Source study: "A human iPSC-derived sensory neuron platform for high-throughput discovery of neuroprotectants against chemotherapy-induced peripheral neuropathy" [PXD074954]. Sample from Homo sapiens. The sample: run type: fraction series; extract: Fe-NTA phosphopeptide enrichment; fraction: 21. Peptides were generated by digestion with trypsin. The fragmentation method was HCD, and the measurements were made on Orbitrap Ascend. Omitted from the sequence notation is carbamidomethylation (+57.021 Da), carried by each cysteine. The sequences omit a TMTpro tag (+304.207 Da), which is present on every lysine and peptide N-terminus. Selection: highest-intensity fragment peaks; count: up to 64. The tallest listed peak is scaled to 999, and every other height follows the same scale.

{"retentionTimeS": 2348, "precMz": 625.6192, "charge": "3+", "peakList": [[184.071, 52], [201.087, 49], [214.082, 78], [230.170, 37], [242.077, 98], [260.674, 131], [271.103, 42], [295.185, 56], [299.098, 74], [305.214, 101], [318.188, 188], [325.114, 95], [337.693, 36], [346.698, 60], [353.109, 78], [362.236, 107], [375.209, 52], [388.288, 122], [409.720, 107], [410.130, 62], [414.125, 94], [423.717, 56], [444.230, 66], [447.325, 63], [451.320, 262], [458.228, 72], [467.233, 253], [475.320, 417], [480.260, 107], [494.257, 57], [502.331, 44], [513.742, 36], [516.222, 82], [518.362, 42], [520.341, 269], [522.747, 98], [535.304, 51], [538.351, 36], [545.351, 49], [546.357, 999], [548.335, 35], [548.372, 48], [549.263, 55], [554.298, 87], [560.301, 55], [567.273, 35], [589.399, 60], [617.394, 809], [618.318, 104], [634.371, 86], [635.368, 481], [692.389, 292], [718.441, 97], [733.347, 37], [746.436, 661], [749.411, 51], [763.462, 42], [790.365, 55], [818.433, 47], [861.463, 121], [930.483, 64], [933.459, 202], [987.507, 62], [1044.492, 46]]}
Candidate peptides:
#1 GLAAEDS[+79.9663]GGDS[+79.9663]K (prob. 99%)
Mass error: +0.0 ppm
Explained intensity: 68%
Cleavages seen: 10 of 11
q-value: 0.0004
Observed mass: 1873.836 Da
Fragment ions:
mz,ion
201.087,internal-AE
260.674,y2-H3PO4++
305.214,whole tag
318.188,y3-H3PO4++
346.698,y4-H3PO4++
362.236,b1
375.209,y5-H3PO4++
447.325,a2
451.320,y1
475.320,b2
516.222,y7-H3PO4++
518.362,a3
520.341,y2-H3PO4
546.357,b3
589.399,a4
617.394,b4
618.318,y2
635.368,y3-H3PO4
692.389,y4-H3PO4
718.441,a5
733.347,y3
746.436,b5
749.411,y5-H3PO4
790.365,y4
861.463,b6
930.483,b7-H3PO4
987.507,b8-H3PO4